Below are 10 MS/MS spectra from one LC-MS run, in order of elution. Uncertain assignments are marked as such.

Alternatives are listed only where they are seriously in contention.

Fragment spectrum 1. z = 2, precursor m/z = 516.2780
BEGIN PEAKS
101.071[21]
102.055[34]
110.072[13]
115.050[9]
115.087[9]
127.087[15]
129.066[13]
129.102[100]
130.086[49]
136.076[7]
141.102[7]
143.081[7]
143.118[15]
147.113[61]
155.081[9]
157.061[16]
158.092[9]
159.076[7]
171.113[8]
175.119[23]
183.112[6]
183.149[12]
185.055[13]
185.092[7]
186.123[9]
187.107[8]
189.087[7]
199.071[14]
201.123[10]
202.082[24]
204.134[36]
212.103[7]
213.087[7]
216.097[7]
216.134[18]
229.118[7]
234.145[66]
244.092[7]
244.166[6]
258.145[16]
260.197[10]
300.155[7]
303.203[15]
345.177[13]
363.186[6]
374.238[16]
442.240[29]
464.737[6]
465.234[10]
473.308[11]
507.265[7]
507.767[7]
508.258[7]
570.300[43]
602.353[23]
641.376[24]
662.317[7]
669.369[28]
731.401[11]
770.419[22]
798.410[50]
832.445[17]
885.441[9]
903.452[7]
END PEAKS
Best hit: [+57.0215]-RLDQVESK
Confidence: moderate, 65%
Runners-up: RLD[+57.0215]QVESK [very weak, 5%]; anything else [very weak, 30%]
Positional isomers that this scan does not fully resolve.
Ion assignments for the leading candidate: 101.071 -> immonium Q, 102.055 -> immonium E, 129.102 -> y1-18, 130.086 -> y1-17, 147.113 -> y1, 216.134 -> y2-18, 234.145 -> y2, 345.177 -> y3-18, 363.186 -> y3, 442.240 -> b3, 507.767 -> precursor-17^2+, 570.300 -> b4, 641.376 -> a5, 669.369 -> b5, 770.419 -> a6, 798.410 -> b6, 885.441 -> b7

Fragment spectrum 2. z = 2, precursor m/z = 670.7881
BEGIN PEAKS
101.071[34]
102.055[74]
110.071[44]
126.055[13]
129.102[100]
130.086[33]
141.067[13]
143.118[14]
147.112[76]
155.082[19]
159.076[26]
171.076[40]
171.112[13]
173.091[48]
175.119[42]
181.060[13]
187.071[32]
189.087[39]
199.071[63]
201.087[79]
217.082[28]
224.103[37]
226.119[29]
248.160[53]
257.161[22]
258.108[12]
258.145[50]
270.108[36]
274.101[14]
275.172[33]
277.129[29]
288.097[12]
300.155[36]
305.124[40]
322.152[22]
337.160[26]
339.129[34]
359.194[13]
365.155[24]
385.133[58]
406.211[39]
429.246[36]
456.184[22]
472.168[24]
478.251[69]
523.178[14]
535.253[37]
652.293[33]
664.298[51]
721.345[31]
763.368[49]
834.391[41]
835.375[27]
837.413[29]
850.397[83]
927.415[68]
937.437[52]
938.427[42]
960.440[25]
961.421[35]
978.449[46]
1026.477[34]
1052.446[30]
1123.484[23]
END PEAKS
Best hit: ESADSSVEEMQK isolated at M+1
Confidence: very strong, 99%
Chemical formula: C52H86N14O25S | Calculated monoisotopic mass: 1338.5609 Da | Share of listed intensity explained: 44%
Ion assignments: 101.071 -> immonium Q, 102.055 -> a1, 129.102 -> y1-18, 130.086 -> y1-17, 147.112 -> y1, 189.087 -> a2, 199.071 -> b2-18, 217.082 -> b2, 257.161 -> y2-18, 258.145 -> y2-17, 270.108 -> b3-18, 274.101 -> internal SAD, 275.172 -> y2, 385.133 -> b4-18, 406.211 -> y3, 472.168 -> b5-18, 535.253 -> y4, 664.298 -> y5, 763.368 -> y6, 850.397 -> y7, 937.437 -> y8, 1052.446 -> y9, 1123.484 -> y10

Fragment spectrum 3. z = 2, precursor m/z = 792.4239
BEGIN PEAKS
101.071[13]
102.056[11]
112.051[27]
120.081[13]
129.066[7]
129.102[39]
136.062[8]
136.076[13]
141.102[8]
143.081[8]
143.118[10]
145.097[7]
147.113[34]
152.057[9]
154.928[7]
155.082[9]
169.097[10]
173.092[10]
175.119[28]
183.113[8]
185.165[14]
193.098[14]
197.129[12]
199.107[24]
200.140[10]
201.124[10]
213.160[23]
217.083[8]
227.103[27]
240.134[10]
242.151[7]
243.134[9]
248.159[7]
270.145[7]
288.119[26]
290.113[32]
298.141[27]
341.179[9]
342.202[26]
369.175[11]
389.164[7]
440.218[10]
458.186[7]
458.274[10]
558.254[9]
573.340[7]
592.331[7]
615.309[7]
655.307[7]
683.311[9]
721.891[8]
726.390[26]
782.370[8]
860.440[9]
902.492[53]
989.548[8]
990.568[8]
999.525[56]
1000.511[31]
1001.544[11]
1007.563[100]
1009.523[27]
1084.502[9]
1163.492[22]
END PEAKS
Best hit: AAPEAAAVPAAASGLTSK isolated at M+1
Confidence: moderate, 80%
Runners-up: VLELEPGNSAAGQVAK isolated at M+1 [very weak, 10%]
Different peptides fit this precursor.
Ion assignments for the leading candidate: 102.056 -> immonium E, 129.102 -> y1-18, 143.081 -> b2, 147.113 -> y1, 240.134 -> b3, 341.179 -> a4, 369.175 -> b4, 440.218 -> b5, 592.331 -> y6, 902.492 -> y10, 1001.544 -> y11

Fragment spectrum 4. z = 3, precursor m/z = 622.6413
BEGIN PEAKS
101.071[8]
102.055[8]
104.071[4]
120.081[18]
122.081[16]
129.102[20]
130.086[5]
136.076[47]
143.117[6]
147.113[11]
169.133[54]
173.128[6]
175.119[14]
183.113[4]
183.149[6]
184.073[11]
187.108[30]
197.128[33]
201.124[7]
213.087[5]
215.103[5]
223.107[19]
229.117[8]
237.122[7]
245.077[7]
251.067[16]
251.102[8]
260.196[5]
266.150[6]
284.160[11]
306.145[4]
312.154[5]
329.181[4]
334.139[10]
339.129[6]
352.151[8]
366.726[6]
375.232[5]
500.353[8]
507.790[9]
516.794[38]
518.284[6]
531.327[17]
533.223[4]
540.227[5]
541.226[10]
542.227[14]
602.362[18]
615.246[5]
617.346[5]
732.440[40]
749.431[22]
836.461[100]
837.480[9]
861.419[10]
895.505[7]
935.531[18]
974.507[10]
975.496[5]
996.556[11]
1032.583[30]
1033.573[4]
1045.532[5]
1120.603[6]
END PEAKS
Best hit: AGVTTNNYALDEVEELK
Confidence: strong, 90%
Chemical formula: C80H128N20O31 | Calculated monoisotopic mass: 1864.9054 Da | Error: -1.8 ppm | Share of listed intensity explained: 17% | Specificity: one end was not made by the enzyme
Ion assignments: 101.071 -> a2, 102.055 -> immonium E, 129.102 -> y1-18, 130.086 -> y1-17, 136.076 -> immonium Y, 147.113 -> y1, 260.196 -> y2, 329.181 -> b4, 518.284 -> y4, 617.346 -> y5, 861.419 -> y7, 974.507 -> y8, 1045.532 -> y9

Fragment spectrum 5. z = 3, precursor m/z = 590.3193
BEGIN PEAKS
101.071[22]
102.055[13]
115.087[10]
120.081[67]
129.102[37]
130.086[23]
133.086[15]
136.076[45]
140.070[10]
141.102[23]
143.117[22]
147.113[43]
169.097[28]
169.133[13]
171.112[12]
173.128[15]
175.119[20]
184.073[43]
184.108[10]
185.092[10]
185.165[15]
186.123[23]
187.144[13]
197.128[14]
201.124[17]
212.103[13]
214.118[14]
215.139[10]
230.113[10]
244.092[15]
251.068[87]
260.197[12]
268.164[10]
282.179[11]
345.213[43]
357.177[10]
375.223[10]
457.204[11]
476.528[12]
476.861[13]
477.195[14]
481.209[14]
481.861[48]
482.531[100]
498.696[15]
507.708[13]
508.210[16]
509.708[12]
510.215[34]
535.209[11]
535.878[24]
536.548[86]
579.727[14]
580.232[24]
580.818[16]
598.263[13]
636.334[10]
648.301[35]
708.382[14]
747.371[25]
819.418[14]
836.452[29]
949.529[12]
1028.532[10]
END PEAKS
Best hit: NVNEIVAPALVGMDPTK isolated at M+1
Confidence: strong, 90%
Chemical formula: C77H130N20O25S | Calculated monoisotopic mass: 1766.9237 Da | Share of listed intensity explained: 18%
Ion assignments: 102.055 -> immonium E, 129.102 -> y1-18, 130.086 -> y1-17, 147.113 -> y1, 186.123 -> a2, 214.118 -> b2, 345.213 -> y3, 457.204 -> b4, 648.301 -> y6, 747.371 -> y7

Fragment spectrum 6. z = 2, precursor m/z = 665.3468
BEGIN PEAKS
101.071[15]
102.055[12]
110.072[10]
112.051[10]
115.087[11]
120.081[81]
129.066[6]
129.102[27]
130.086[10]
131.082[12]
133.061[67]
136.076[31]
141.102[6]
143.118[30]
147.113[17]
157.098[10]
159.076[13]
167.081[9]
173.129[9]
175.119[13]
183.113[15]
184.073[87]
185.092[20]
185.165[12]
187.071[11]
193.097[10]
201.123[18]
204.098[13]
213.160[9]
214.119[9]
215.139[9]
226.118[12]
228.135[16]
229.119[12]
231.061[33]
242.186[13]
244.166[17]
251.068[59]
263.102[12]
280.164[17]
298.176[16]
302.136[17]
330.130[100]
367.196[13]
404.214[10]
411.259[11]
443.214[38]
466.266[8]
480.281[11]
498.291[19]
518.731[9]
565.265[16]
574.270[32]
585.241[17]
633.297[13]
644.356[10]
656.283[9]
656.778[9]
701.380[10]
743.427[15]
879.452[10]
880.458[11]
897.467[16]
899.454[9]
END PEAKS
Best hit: DDVIVSPSILSAN
Confidence: very strong, 99%
Chemical formula: C57H96N14O22 | Calculated monoisotopic mass: 1328.6824 Da | Error: -2.5 ppm | Share of listed intensity explained: 29% | Specificity: one end was not made by the enzyme
Ion assignments: 133.061 -> y1, 187.071 -> y2-17, 204.098 -> y2, 231.061 -> b2, 280.164 -> internal PSI-18, 298.176 -> internal PSI, 302.136 -> a3, 330.130 -> b3, 404.214 -> y4, 411.259 -> internal PSIL, 443.214 -> b4, 498.291 -> internal PSILS, 701.380 -> y7

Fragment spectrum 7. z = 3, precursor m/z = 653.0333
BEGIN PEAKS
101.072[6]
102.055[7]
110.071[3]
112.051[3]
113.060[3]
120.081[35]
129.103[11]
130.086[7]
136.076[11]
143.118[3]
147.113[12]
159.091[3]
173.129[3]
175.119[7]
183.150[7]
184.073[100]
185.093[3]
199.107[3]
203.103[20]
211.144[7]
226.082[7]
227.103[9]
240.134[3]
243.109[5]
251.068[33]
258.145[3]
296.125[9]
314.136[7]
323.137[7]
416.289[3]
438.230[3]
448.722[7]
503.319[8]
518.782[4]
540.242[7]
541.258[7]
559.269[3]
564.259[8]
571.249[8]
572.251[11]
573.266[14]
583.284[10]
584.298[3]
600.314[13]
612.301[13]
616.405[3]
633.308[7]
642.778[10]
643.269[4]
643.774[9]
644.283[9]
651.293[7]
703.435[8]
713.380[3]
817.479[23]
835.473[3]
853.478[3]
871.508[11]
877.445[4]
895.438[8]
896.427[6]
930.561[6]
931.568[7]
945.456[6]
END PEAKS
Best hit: QNPLFPESLINSISVAVK isolated at M+1
Confidence: very strong, 99%
Chemical formula: C89H146N22O27 | Calculated monoisotopic mass: 1955.0728 Da | Share of listed intensity explained: 35%
Ion assignments: 101.072 -> a1, 102.055 -> immonium E, 120.081 -> immonium F, 129.103 -> y1-18, 130.086 -> y1-17, 147.113 -> y1, 226.082 -> b2-17, 240.134 -> internal SVA-18, 243.109 -> b2, 258.145 -> internal SVA, 296.125 -> internal PES-18, 314.136 -> internal PES, 323.137 -> b3-17, 416.289 -> y4, 503.319 -> y5, 583.284 -> b5-17, 600.314 -> b5, 616.405 -> y6, 703.435 -> y7, 817.479 -> y8, 895.438 -> b8-18, 930.561 -> y9, 931.568 -> y9 iso1

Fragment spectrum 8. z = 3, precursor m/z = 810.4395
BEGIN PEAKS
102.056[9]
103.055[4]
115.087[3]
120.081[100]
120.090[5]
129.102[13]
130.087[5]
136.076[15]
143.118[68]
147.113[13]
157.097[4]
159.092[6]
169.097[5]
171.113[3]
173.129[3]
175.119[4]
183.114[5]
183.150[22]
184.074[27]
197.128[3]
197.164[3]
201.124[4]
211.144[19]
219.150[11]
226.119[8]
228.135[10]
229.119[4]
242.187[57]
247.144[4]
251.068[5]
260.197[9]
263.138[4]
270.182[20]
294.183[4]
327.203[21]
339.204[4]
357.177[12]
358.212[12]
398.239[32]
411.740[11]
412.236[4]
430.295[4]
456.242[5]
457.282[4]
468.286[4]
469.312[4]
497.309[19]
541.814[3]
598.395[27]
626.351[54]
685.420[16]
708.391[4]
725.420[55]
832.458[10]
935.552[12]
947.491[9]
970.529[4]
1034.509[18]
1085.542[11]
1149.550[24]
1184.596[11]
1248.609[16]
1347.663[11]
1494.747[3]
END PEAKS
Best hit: [+57.0215]-LVGAVEVPLFVVDSDM[+15.9949]SPAGLLK
Confidence: strong, 90%
Chemical formula: C110H181N25O34S | Calculated monoisotopic mass: 2428.2923 Da | Error: +1.8 ppm | Share of listed intensity explained: 84%
Ion assignments: 102.056 -> immonium E, 120.081 -> immonium F, 129.102 -> y1-18, 130.087 -> y1-17, 143.118 -> a1, 147.113 -> y1, 157.097 -> internal VG, 169.097 -> internal PA, 171.113 -> b1, 183.150 -> internal PL-28, 197.128 -> internal VP, 201.124 -> internal VE-28, 211.144 -> internal PL, 219.150 -> internal FV-28, 226.119 -> internal PAG, 228.135 -> internal VGA, 229.119 -> internal VE, 242.187 -> a2, 247.144 -> internal FV, 260.197 -> y2, 270.182 -> b2, 327.203 -> b3, 339.204 -> internal PAGL, 357.177 -> internal GAVE, 358.212 -> internal PLF, 398.239 -> b4, 430.295 -> y4, 457.282 -> internal VPLF, 469.312 -> a5, 497.309 -> b5, 598.395 -> y6, 626.351 -> b6, 685.420 -> y7, 725.420 -> b7, 832.458 -> y8, 935.552 -> b9, 947.491 -> y9, 1034.509 -> y10, 1085.542 -> y11-64, 1149.550 -> y11, 1248.609 -> y12, 1494.747 -> y14

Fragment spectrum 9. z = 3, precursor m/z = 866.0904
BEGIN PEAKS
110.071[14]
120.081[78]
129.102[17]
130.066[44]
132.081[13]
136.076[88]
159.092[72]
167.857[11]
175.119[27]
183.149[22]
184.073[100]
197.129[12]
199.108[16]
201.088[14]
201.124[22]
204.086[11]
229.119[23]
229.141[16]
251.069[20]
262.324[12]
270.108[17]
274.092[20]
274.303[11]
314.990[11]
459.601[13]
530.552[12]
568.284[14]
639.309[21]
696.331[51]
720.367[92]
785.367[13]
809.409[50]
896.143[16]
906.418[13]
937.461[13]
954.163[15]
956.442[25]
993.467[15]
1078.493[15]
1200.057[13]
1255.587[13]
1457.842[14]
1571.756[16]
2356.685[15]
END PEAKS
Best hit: AEATDIANAVLDGVDAIM[+15.9949]LGAETYR isolated at M+1
Confidence: moderate, 80%
Runners-up: AEATDIAN[+0.9840]AVLDGVDAIM[+15.9949]LGAETYR [very weak, 10%]
Either deamidation, or the instrument picked a heavier isotope.
Ion assignments for the leading candidate: 136.076 -> immonium Y, 175.119 -> y1, 201.088 -> b2, 568.284 -> y4, 639.309 -> y5, 696.331 -> y6, 809.409 -> y7, 956.442 -> y8, 1255.587 -> y11

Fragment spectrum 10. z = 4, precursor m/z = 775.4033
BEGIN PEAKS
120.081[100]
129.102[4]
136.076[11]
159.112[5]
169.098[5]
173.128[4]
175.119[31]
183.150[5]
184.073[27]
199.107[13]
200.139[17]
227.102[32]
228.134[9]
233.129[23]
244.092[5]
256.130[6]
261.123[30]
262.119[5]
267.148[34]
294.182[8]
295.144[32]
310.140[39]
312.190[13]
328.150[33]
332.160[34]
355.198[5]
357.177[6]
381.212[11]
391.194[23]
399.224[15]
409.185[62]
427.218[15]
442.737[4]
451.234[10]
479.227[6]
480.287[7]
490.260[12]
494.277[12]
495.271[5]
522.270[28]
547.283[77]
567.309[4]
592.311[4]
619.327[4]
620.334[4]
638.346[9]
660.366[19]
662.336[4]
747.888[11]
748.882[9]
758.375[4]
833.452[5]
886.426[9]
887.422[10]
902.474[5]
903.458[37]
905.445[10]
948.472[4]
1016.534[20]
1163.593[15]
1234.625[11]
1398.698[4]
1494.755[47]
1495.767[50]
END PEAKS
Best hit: FFNIPLTSVSAPETVPYAFLENLGVTDR isolated at M+1
Confidence: very strong, 99%
Chemical formula: C144H217N33O43 | Calculated monoisotopic mass: 3096.5808 Da | Share of listed intensity explained: 88%
Ion assignments: 120.081 -> immonium F, 136.076 -> immonium Y, 169.098 -> internal AP, 175.119 -> y1, 199.107 -> internal PE-28, 200.139 -> internal NI-28, 227.102 -> internal PE, 228.134 -> internal NI, 233.129 -> internal PY-28, 244.092 -> internal EN, 256.130 -> internal SAP, 261.123 -> internal PY, 262.119 -> internal FN, 267.148 -> a2, 294.182 -> internal PLT-18, 295.144 -> b2, 310.140 -> internal PET-18, 312.190 -> internal PLT, 328.150 -> internal PET, 332.160 -> internal PYA, 355.198 -> internal VSAP, 357.177 -> internal LEN, 391.194 -> y3, 399.224 -> internal PLTS, 409.185 -> b3, 427.218 -> internal PETV, 479.227 -> internal PYAF, 490.260 -> y4, 494.277 -> a4, 522.270 -> b4, 547.283 -> y5, 592.311 -> internal PYAFL, 619.327 -> b5, 620.334 -> b5 iso1, 660.366 -> y6, 747.888 -> y13^2+, 833.452 -> b7, 886.426 -> y8-17, 887.422 -> y8-17 iso1, 902.474 -> b8-18, 903.458 -> y8, 1016.534 -> y9, 1163.593 -> y10, 1234.625 -> y11, 1494.755 -> y13, 1495.767 -> y13 iso1

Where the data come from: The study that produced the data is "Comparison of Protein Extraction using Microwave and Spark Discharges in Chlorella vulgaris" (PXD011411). Species of origin: Chlorella vulgaris. Conditions of this sample: material: whole cells; treatment: spark discharge; extract: pellet; time: directly processed. The protease here was trypsin. For these measurements the instrument was Q Exactive and fragmentation was done by HCD.